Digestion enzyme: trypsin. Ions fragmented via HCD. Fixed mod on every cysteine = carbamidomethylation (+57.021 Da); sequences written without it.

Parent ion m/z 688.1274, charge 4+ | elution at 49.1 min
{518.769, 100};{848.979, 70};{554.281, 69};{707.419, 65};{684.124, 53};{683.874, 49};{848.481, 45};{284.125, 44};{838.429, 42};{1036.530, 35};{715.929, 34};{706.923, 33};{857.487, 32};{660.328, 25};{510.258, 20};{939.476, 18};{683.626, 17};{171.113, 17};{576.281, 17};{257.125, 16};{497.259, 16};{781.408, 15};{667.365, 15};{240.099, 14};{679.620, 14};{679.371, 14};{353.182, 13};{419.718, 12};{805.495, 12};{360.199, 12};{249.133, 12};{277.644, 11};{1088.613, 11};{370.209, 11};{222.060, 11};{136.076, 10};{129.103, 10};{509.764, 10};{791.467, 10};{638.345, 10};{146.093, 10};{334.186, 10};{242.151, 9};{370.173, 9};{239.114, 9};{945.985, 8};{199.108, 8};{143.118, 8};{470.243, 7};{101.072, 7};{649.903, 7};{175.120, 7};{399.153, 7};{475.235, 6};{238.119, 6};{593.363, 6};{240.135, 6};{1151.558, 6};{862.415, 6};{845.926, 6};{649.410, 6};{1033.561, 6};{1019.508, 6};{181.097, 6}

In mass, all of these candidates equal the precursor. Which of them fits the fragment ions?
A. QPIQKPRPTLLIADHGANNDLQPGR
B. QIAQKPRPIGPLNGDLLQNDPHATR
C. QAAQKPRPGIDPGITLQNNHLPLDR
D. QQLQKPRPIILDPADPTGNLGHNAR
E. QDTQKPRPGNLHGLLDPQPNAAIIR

Option D. Ion types: b and y; matched: 1 for A, 4 for B, 2 for C, 22 for D and 1 for E.

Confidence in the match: confident
Peak assignments:
mz,ion
518.769,y10++
848.979,b15-NH3++
554.281,y5
707.419,b12-NH3++
684.124,precursor-NH3++++ isotope
683.874,precursor-NH3++++
848.481,b15-H2O++
284.125,internal DPA
838.429,y8
1036.530,y10
715.929,b12++
706.923,b12-H2O++
857.487,b15++
660.328,y13++
510.258,y10-NH3++
939.476,y9
683.626,precursor-H2O++++
171.113,internal LG
576.281,y11++
257.125,b2
497.259,y4
781.408,y7
667.365,y6
240.099,b2-NH3
353.182,b3-NH3
419.718,y8++
360.199,y3
249.133,y4++
277.644,y5++
370.209,b3
509.764,y10-H2O++
791.467,b14-NH3++
334.186,y6++
242.151,internal QL
370.173,internal PTGN
239.114,b2-H2O
199.108,internal PT
143.118,internal LG-CO
470.243,y9++
101.072,a1
649.903,b11-NH3++
175.120,y1
399.153,internal DPAD
593.363,b10-NH3++
1151.558,y11
649.410,b11-H2O++
1033.561,b19-NH3++
1019.508,y10-NH3
181.097,internal PT-H2O